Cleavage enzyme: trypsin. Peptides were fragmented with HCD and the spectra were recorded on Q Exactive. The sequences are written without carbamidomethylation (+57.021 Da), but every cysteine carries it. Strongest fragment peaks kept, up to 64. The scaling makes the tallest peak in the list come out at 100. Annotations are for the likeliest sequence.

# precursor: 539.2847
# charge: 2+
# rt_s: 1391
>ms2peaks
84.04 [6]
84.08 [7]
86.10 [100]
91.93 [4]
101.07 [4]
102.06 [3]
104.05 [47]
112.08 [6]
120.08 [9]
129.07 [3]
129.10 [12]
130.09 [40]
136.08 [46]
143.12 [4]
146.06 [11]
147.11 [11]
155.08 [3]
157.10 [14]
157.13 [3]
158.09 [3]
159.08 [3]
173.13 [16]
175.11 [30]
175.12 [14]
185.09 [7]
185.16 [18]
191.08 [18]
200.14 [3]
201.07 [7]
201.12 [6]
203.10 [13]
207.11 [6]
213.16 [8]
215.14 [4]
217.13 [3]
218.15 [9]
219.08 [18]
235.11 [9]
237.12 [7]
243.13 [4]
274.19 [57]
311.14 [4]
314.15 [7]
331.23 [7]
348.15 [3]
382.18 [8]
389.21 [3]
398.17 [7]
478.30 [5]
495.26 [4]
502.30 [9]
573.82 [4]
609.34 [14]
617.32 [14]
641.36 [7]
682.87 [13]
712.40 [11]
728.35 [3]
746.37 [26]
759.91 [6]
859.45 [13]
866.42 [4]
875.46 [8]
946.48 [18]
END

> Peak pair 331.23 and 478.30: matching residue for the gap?
gap=147.07; residue=phenylalanine (F); residue mass=147.07

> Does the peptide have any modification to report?
No.

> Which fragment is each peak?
{"147.11": "y_1", "218.15": "y_2", "331.23": "y_3", "478.30": "y_4", "641.36": "y_5", "712.40": "y_6", "875.46": "y_7", "203.10": "b_2", "129.10": "y_1-H2O", "130.09": "y_1-NH3", "200.14": "y_2-H2O", "201.12": "y_2-NH3", "185.09": "b_2-H2O", "348.15": "b_3-H2O", "175.11": "a_2", "382.18": "internal AYF", "398.17": "internal YAY", "495.26": "internal AYFL", "84.08": "immonium K-NH3", "86.10": "immonium L/I", "120.08": "immonium F", "136.08": "immonium Y"}

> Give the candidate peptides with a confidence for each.
TTYAYFLAK
Confidence: almost certain

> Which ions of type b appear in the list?
b2.

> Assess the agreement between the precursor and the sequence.
The calculated m/z comes out at 539.2844, for an error of +0.6 ppm.

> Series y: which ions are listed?
y1, y2, y3, y4, y5, y6 and y7.